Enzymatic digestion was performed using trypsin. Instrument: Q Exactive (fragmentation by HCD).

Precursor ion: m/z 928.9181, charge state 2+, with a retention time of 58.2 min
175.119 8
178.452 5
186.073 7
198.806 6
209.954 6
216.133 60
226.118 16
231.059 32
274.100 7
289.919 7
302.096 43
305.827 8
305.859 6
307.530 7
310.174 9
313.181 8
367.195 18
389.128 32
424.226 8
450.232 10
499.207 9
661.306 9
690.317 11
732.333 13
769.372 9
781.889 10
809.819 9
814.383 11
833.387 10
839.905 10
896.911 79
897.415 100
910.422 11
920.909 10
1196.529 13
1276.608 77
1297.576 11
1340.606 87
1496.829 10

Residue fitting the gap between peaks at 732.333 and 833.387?
The peaks are 101.054 apart, matching threonine (T) with residue mass 101.048.

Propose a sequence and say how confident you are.
DDASKPC(cam)HLTAFM(ox)GYK
ID confidence: 99%

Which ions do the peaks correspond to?
897.415: parent-CH4SO(2+) 13C
1340.606: y11
896.911: parent-CH4SO(2+)
1276.608: y11-CH4SO
302.096: b3
389.128: b4
231.059: b2
367.195: y3
1196.529: b11
732.333: y6
450.232: y4-CH4SO
833.387: y7
310.174: y2
499.207: b5-H2O
274.100: a3

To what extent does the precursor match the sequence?
Theoretical m/z = 928.9189, thus error = -0.9 ppm.

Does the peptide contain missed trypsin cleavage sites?
No site was missed.